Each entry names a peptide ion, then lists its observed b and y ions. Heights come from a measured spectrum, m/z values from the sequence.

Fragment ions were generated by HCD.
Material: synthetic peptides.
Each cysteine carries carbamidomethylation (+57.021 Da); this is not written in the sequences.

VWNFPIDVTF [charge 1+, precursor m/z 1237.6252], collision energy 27
- 267.134:7.0 y2
- 286.155:40.0 b2
- 400.198:95.0 b3
- 547.266:38.0 b4
- 644.319:10.0 b5
- 691.366:100.0 y6
- 757.403:11.0 b6
- 838.435:41.0 y7
- 872.430:11.0 b7
- 971.499:25.0 b8
- 1072.546:22.0 b9

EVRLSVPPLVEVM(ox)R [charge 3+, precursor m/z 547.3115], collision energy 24
- 325.171:5.0 y5(2+)
- 342.706:1.0 b6(2+)
- 391.232:25.0 b7(2+)
- 421.223:5.0 y3
- 430.239:3.0 y7(2+)
- 439.758:15.0 b8(2+)
- 478.765:100.0 y8(2+)
- 496.300:8.0 b9(2+)
- 545.835:5.0 b10(2+)
- 550.265:13.0 y4
- 585.336:3.0 b5
- 649.334:15.0 y5
- 684.404:51.0 b6
- 762.418:5.0 y6
- 859.471:14.0 y7
- 956.523:2.0 y8
- 991.594:5.0 b9

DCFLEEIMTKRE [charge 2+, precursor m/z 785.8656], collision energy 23
- 148.060:7.0 y1
- 276.065:45.0 b2
- 304.162:19.0 y2
- 423.133:66.0 b3
- 432.257:14.0 y3
- 518.261:4.0 y8(2+)
- 533.304:29.0 y4
- 536.217:25.0 b4
- 574.803:10.0 y9(2+)
- 648.337:48.0 y10(2+)
- 664.345:48.0 y5
- 665.260:21.0 b5
- 712.339:52.0 b11(2+)
- 728.352:100.0 y11(2+)
- 794.303:23.0 b6
- 906.471:51.0 y7
- 907.387:12.0 b7
- 1035.514:63.0 y8
- 1038.427:6.0 b8
- 1148.598:34.0 y9
- 1295.666:13.0 y10

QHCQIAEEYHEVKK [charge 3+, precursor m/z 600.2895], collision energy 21
- 147.113:38.0 y1
- 266.125:17.0 b2
- 374.276:11.0 y3
- 402.224:20.0 y6(2+)
- 466.745:11.0 y7(2+)
- 503.319:10.0 y4
- 566.785:13.0 y9(2+)
- 687.357:15.0 y11(2+)
- 762.830:12.0 b12(2+)
- 767.372:100.0 y12(2+)
- 803.441:11.0 y6
- 826.878:39.0 b13(2+)
- 1061.526:11.0 y8

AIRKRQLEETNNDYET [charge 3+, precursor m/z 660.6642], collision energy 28
- 120.066:13.0 y1
- 249.108:4.0 y2
- 498.309:2.0 b8(2+)
- 562.830:3.0 b9(2+)
- 613.354:2.0 b10(2+)
- 670.376:9.0 b11(2+)
- 727.397:9.0 b12(2+)
- 784.911:100.0 b13(2+)
- 866.442:38.0 b14(2+)
- 930.964:32.0 b15(2+)

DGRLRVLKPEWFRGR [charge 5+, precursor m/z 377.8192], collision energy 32
- 175.119:10.0 y1
- 232.140:12.0 y2
- 233.142:1.0 b6(3+)
- 268.159:10.0 y4(2+)
- 299.675:38.0 b5(2+)
- 316.500:29.0 y7(3+)
- 329.157:3.0 b3
- 345.886:3.0 b9(3+)
- 349.209:19.0 b6(2+)
- 359.198:4.0 y8(3+)
- 361.198:81.0 y5(2+)
- 405.751:28.0 b7(2+)
- 425.720:78.0 y6(2+)
- 429.916:2.0 y10(3+)
- 469.798:44.0 b8(2+)
- 474.246:100.0 y7(2+)
- 535.310:3.0 y4
- 538.293:6.0 y8(2+)
- 582.846:1.0 b10(2+)
- 594.835:2.0 y9(2+)
- 721.389:3.0 y5
- 850.432:1.0 y6

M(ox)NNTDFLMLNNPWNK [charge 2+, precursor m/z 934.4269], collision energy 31
- 147.113:4.0 y1
- 261.156:37.0 y2
- 262.086:38.0 b2
- 376.129:23.0 b3
- 447.235:5.0 y3
- 477.176:6.0 b4
- 544.288:100.0 y4
- 592.203:15.0 b5
- 658.331:25.0 y5
- 772.374:29.0 y6
- 885.458:43.0 y7
- 1016.498:43.0 y8
- 1129.582:28.0 y9
- 1276.651:14.0 y10
- 1391.678:6.0 y11
- 1492.725:5.0 y12